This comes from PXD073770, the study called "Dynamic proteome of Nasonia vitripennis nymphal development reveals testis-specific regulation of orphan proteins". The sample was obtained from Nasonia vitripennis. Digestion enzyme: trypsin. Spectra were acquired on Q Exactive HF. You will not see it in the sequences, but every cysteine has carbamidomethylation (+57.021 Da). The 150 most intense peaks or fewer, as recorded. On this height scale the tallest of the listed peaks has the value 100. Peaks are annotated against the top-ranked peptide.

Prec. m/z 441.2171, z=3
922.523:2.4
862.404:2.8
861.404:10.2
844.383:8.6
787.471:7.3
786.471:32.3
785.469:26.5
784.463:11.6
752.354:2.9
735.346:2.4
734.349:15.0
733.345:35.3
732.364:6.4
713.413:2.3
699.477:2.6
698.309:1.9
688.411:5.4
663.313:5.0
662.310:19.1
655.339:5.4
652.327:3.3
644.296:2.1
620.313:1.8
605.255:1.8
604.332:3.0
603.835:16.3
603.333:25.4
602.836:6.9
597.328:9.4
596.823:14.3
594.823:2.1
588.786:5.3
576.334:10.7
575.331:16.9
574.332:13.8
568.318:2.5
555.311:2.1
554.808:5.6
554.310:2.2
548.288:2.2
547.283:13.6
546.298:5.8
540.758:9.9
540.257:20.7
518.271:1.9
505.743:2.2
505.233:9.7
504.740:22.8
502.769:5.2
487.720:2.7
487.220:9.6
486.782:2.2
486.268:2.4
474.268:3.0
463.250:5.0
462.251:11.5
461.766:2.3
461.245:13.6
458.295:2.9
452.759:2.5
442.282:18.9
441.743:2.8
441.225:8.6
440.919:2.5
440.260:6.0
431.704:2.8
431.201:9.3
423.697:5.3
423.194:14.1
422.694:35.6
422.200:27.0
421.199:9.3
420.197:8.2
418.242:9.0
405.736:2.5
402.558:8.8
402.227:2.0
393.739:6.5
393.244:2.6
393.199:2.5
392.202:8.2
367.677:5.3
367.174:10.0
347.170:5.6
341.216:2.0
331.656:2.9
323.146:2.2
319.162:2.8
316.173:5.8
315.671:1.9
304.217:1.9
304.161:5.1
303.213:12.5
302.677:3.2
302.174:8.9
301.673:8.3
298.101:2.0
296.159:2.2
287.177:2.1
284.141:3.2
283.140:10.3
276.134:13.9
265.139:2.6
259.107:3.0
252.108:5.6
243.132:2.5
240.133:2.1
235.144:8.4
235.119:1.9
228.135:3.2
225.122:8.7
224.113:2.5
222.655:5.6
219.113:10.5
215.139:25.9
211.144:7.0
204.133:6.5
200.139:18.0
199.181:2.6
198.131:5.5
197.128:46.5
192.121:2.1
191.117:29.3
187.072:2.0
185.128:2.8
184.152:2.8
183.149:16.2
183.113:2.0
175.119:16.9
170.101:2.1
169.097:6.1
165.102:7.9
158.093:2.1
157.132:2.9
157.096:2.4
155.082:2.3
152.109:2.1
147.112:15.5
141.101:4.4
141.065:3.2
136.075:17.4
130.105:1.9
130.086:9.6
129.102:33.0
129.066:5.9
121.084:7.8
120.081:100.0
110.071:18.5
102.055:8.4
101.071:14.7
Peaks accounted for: 147.112 (y1 +K) | 303.213 (y2 +R) | 152.109 (y2²⁺) | 418.242 (y3 +D) | 547.283 (y4 +E) | 662.310 (y5 +D) | 331.656 (y5²⁺) | 733.345 (y6 +A) | 367.174 (y6²⁺) | 861.404 (y7 +Q) | 431.201 (y7²⁺) | 504.740 (y8²⁺ +F) | 540.257 (y9²⁺ +A) | 243.132 (b2 +EL) | 461.245 (b4 +AF) | 129.102 (y1-H2O) | 130.086 (y1-NH3) | 265.139 (y4-H2O²⁺) | 644.296 (y5-H2O) | 323.146 (y5-NH3²⁺) | 844.383 (y7-NH3) | 422.200 (y7-H2O²⁺) | 422.694 (y7-NH3²⁺) | 225.122 (b2-H2O) | 296.159 (b3-H2O) | 102.055 (a1) | 215.139 (a2) | 347.170 (internal AFQ) | 101.071 (Q immonium) | 120.081 (F immonium) | 121.084 (F immonium iso1) | 130.105 (y1-H2O iso1) | 304.217 (y2 iso1) | 367.677 (y6²⁺ iso1) | 423.194 (y7-NH3²⁺ iso1) | 423.697 (y7-NH3²⁺ iso2) | 431.704 (y7²⁺ iso1) | 540.758 (y9²⁺ iso1) | 548.288 (y4 iso1) | 663.313 (y5 iso1) | 734.349 (y6 iso1) | 735.346 (y6 iso2) | 862.404 (y7 iso1)
Interpretation: ELAFQADEDRK
P(correct): 0.99
Other possibilities: none close
Formula: C56H88N16O21
Theoretical neutral mass: 1320.6310 Da
Error: -1.2 ppm
Matched intensity: 43%
Observed mass: 1320.629 Da
Residues the ladder does not order: E1-L2